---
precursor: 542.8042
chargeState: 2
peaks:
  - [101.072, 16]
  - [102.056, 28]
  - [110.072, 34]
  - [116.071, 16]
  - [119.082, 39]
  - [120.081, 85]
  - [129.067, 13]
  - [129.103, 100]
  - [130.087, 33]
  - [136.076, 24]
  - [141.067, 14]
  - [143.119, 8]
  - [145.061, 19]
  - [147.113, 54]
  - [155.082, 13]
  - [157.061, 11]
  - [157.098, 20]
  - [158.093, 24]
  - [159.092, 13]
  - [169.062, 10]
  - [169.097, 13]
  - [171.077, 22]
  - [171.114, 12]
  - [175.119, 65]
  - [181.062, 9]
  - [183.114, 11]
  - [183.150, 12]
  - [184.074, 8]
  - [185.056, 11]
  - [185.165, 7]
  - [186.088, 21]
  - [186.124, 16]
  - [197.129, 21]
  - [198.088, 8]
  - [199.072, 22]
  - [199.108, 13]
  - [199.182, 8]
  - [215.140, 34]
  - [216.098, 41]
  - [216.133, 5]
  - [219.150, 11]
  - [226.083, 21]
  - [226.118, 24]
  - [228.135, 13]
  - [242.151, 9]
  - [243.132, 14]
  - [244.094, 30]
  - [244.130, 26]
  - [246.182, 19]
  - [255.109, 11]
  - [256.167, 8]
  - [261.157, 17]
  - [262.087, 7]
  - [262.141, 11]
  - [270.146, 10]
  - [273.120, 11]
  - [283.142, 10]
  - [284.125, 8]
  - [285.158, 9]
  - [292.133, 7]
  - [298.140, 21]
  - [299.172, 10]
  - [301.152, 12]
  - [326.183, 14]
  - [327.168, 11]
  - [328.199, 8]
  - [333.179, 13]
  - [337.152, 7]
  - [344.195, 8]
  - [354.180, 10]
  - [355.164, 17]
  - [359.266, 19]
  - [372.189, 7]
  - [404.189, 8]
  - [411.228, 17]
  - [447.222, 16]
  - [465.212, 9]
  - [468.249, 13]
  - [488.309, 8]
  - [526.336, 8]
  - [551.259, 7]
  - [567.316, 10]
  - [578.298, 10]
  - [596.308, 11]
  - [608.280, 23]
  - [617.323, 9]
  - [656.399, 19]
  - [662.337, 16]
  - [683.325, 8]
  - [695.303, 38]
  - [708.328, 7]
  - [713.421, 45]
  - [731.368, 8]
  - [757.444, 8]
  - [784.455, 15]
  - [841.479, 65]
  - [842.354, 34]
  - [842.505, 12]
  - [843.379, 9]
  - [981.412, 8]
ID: SGVGAGPAELVK (firm, 99%)
Calculated monoisotopic mass: 1083.5924 Da; Precursor error: +1.3 ppm; Explained intensity: 35%; Cleavages seen: 9 of 11; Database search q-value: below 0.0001; Source protein: GPI-anchored cell wall beta-1,3-endoglucanase EglC (NCU09175, Q7S340); Location: 148-159; Species: Neurospora crassa
Fragment ions:
imm E	102.06
y1-18	129.10
y1-17	130.09
b2	145.06
y1	147.11
int GAG	186.09
a3	216.13
b3-18	226.12
int VGA	228.14
b3	244.13
y2	246.18
b4-18	283.14
int GVGA	285.16
int PAE	298.14
b4	301.15
a5	344.20
b5-18	354.18
int GPAE	355.16
y3	359.27
b5	372.19
int PAEL	411.23
y4	488.31
y6	656.40
b9-18	708.33
y7	713.42
y8	784.46
y9	841.48

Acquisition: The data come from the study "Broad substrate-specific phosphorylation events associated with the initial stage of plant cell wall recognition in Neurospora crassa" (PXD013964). Species sampled: Neurospora crassa. The sample: strain: FGSC 2489; genotype: wild type; medium: Vogel's salts, pre-grown on 2% sucrose; treatment: cellobiose; dose: 0.5%; time: 2 minute. Proteolysis was carried out with trypsin. MS instrument: Q Exactive.